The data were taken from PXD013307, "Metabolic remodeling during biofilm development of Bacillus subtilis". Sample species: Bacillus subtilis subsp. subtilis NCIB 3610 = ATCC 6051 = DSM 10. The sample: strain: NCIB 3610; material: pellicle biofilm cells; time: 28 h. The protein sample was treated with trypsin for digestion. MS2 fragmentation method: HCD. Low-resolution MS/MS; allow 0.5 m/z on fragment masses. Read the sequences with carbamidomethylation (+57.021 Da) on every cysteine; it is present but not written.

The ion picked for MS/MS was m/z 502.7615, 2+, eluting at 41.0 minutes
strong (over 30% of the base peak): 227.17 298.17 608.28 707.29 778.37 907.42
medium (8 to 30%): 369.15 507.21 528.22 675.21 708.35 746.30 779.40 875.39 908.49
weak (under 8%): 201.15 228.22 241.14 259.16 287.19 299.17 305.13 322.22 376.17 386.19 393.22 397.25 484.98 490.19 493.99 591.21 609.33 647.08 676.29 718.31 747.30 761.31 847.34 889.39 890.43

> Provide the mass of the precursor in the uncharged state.
Result 1003.508 Da; calc: (m/z − 1.00728) × 2.

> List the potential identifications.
{"PEAVTNAFR": "99%"}

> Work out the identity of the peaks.
227.17  b2
298.17  b3
305.13  y2-NH3
322.22  y2
369.15  a4
376.17  y3-NH3
393.22  y3
397.25  b4
490.19  y4-NH3
507.21  y4
591.21  y5-NH3
608.28  y5
609.33  y5+i
707.29  y6
708.35  y6+i
761.31  y7-NH3
778.37  y7
779.40  y7+i
889.39  y8-H2O
907.42  y8
908.49  y8+i